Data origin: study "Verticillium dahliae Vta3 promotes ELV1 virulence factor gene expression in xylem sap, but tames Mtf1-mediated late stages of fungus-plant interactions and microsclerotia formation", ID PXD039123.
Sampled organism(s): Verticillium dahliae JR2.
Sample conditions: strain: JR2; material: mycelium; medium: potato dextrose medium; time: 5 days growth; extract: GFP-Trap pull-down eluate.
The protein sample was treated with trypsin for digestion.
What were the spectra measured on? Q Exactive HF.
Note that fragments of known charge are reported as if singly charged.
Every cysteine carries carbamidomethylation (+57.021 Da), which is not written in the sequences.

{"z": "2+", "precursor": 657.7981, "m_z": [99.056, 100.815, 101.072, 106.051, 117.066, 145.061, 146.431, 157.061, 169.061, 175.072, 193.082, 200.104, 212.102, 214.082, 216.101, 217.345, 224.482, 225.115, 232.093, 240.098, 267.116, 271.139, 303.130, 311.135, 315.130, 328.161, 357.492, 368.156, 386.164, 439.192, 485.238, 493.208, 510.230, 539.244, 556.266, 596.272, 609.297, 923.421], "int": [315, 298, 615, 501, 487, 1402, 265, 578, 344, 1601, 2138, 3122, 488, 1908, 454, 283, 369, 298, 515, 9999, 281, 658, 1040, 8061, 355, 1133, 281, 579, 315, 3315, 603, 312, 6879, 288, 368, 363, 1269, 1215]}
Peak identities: 106.051 (y(1)) | 193.082 (y(2)) | 169.061 (b(2)) | 240.098 (b(3)) | 311.135 (b(4)) | 439.192 (b(5)) | 510.230 (b(6)) | 609.297 (b(7)) | 923.421 (b(10)) | 175.072 (y(2)-H2O) | 232.093 (y(3)-H2O) | 303.130 (y(4)-H2O) | 493.208 (b(6)-NH3) | 212.102 (a(3)) | 117.066 (int GS-CO) | 145.061 (int GS) | 200.104 (int AQ) | 271.139 (int AAQ) | 315.130 (int ENA) | 328.161 (int NAAA) | 368.156 (int N[-17.0265]AAQ) | 386.164 (int ENAA) | 101.072 (imm. Q)
ID: AN[-17.0265]AAQAVENAAAGSS (0.70)
Precursor neutral mass: 1313.582 Da